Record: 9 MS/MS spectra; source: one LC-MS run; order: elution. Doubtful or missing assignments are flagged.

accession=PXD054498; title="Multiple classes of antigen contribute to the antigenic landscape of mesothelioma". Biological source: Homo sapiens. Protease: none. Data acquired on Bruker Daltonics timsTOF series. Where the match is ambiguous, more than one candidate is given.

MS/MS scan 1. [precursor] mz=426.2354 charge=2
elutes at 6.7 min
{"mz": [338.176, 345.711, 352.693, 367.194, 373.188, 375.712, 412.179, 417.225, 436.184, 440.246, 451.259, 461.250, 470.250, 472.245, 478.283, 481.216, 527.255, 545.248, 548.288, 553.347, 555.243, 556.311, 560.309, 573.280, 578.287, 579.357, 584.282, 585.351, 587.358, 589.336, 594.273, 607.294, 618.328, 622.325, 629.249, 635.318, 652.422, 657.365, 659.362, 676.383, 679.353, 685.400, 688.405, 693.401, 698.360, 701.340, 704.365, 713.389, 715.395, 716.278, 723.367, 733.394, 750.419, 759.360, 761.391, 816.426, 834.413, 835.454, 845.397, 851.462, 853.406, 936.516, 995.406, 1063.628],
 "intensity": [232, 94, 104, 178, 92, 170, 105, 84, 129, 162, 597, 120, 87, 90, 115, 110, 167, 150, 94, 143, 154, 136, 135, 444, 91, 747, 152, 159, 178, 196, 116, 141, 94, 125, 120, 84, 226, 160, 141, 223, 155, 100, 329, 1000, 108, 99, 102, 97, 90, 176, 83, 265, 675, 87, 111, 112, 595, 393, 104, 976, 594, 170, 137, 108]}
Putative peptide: unassigned

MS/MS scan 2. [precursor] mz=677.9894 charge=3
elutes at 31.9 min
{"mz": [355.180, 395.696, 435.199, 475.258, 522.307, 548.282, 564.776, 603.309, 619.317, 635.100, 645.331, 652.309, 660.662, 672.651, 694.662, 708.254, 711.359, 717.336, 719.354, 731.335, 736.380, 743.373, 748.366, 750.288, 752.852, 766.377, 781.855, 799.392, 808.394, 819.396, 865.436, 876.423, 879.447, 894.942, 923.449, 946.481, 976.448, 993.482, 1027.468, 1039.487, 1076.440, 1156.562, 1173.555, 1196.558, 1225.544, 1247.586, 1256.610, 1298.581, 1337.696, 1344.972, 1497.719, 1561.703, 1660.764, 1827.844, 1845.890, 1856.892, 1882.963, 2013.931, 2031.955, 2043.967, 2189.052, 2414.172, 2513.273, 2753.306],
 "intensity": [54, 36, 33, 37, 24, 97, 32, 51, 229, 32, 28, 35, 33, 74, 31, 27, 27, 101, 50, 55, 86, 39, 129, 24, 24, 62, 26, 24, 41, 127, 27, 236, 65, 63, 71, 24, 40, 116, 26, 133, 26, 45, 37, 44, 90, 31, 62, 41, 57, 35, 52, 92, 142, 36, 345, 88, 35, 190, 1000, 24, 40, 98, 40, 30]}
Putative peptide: unassigned

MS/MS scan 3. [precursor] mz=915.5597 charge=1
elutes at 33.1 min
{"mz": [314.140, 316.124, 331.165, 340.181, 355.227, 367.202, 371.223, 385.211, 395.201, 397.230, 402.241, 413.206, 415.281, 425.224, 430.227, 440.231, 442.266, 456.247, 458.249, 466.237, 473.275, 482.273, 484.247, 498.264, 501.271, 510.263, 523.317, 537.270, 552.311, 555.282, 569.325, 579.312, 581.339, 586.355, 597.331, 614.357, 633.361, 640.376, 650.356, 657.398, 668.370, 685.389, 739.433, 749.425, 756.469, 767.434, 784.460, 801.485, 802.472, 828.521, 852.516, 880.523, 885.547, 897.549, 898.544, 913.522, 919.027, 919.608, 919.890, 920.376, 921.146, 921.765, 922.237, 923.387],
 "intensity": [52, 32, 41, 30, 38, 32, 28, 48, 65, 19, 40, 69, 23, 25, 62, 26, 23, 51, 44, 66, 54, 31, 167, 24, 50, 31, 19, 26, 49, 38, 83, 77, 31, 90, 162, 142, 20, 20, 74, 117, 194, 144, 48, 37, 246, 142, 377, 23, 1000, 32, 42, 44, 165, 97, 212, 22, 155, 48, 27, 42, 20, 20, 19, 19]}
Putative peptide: SRSVALAVL, probable, 95%
Mods: none | Molecular formula: C40H74N12O12 | Matched intensity: 48% | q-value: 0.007 | Protein's organism: Homo sapiens
Annotation: b3 331.17 | int VALA 355.23 | int SVAL 371.22 | a4 402.24 | b4-NH3 413.21 | y4 415.28 | b4 430.23 | a5 473.28 | b5-NH3 484.25 | b5 501.27 | a6 586.36 | b6-NH3 597.33 | b6 614.36 | a7 657.40 | b7-NH3 668.37 | b7 685.39 | a8 756.47 | b8-NH3 767.43 | b8 784.46 | y8 828.52 | precursor-H2O 897.55 | precursor-NH3 898.54

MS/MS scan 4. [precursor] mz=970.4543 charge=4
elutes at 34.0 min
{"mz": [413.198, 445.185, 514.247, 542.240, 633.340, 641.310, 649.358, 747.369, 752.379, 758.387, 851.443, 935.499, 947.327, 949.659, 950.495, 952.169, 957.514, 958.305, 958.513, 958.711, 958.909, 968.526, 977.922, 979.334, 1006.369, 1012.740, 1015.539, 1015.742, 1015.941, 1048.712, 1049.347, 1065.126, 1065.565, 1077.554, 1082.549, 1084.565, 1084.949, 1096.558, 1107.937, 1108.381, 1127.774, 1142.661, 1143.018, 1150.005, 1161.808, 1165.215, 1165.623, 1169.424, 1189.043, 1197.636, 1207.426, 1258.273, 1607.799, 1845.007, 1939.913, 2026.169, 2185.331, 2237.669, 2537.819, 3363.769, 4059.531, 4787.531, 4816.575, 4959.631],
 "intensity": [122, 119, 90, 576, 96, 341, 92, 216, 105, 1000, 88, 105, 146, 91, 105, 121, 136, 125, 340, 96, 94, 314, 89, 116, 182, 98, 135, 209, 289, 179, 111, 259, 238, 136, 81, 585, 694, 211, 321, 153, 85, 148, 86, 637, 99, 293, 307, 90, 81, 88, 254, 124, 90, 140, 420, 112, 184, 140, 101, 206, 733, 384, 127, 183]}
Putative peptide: no peptide assigned

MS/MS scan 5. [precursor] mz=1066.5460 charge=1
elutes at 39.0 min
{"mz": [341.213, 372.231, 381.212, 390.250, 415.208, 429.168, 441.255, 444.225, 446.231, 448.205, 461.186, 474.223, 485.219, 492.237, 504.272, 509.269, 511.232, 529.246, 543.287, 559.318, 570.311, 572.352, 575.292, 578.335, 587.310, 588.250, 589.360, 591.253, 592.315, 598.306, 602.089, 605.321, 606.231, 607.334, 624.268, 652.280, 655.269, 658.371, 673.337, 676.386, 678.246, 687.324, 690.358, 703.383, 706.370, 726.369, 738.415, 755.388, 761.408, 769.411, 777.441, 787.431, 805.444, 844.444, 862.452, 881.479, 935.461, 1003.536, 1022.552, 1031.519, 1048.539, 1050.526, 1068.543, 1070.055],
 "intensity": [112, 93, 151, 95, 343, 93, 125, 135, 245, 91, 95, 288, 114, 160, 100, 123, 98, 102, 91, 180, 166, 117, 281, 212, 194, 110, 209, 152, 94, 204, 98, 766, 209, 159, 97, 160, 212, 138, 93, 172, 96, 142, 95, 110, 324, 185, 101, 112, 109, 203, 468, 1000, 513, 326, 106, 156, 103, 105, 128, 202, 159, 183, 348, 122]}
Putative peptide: ESKFITVGW, probable, 95%
Mods: none | Molecular formula: C51H75N11O14 | Matched intensity: 37% | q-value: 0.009 | Protein's organism: Homo sapiens
Annotation: y4-H2O 444.23 | b4-H2O 474.22 | b4 492.24 | b5-H2O 587.31 | b5 605.32 | b6 706.37 | a7 777.44 | b7-H2O 787.43 | b7 805.44 | b8-H2O 844.44 | b8 862.45 | precursor-H2O 1048.54

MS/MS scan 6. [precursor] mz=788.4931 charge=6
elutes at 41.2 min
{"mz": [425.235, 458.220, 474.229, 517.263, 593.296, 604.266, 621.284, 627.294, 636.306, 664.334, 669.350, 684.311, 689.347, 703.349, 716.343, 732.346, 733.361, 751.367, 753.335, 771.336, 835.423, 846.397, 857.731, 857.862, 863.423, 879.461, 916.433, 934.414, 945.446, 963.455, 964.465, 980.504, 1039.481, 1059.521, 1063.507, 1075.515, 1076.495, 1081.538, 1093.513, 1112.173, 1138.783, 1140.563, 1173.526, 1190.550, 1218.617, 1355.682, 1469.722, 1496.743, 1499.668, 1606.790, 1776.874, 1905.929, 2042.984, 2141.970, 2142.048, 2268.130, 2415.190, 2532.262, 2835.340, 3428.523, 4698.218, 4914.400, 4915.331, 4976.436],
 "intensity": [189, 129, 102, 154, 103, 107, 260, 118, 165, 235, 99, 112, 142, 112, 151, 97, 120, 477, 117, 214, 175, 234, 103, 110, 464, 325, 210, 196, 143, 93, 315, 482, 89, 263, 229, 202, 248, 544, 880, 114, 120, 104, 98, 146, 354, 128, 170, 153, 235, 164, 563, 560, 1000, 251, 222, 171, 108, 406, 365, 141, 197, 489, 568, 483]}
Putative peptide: unidentified

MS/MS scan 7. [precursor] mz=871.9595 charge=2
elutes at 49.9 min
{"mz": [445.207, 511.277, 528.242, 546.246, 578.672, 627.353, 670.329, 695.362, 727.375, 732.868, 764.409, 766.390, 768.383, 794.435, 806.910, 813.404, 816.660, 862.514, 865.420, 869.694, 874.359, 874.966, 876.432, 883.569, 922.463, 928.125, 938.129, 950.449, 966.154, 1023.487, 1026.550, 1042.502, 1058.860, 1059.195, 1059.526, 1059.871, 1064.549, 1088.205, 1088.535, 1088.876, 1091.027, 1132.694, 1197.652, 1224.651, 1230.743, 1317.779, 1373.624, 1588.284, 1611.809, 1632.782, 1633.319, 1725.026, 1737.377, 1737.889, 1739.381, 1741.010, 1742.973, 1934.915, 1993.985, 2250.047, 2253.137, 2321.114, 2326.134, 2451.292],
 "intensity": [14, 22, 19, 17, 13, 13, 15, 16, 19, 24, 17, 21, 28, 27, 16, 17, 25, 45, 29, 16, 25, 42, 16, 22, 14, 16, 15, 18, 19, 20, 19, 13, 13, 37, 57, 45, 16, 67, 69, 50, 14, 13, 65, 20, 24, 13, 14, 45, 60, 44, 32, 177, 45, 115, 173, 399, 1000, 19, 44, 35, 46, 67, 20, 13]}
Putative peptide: PAEFTPAVHASLDKFL, probable, 85%
Mods: none | Molecular formula: C82H123N19O23 | Matched intensity: 7% | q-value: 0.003 | Protein's organism: Homo sapiens
Annotation: b4 445.21 | b5-H2O 528.24 | b5 546.25 | b14 2+ 732.87 | b8 813.40 | a9 922.46 | b9 950.45 | y11 1197.65 | b15 1611.81

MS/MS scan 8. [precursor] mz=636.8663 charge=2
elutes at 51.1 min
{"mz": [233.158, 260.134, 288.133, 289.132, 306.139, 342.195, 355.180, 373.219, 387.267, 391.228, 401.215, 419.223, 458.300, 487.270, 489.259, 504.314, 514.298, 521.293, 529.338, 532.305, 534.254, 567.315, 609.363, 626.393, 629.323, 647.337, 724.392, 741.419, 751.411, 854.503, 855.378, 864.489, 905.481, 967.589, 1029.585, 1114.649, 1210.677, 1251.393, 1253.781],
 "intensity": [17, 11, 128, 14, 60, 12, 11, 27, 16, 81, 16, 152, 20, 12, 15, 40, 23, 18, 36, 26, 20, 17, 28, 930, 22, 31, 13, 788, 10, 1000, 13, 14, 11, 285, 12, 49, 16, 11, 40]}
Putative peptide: no reliable match

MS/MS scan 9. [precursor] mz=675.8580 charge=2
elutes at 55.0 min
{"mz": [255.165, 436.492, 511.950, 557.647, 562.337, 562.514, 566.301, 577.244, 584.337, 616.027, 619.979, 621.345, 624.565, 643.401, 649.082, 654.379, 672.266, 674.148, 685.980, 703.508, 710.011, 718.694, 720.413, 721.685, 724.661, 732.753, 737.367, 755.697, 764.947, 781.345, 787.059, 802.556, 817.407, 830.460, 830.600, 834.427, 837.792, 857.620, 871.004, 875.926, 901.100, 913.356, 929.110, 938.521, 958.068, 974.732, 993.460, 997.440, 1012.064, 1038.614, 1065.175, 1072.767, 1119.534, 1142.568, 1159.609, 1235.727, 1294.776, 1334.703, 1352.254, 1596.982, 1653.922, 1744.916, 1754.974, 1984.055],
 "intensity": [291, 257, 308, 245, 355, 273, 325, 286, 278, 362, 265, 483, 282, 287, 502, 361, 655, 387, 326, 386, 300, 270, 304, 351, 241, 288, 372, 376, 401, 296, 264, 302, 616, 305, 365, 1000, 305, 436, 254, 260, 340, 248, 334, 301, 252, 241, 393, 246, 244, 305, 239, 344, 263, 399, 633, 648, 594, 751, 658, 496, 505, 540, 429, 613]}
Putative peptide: not identified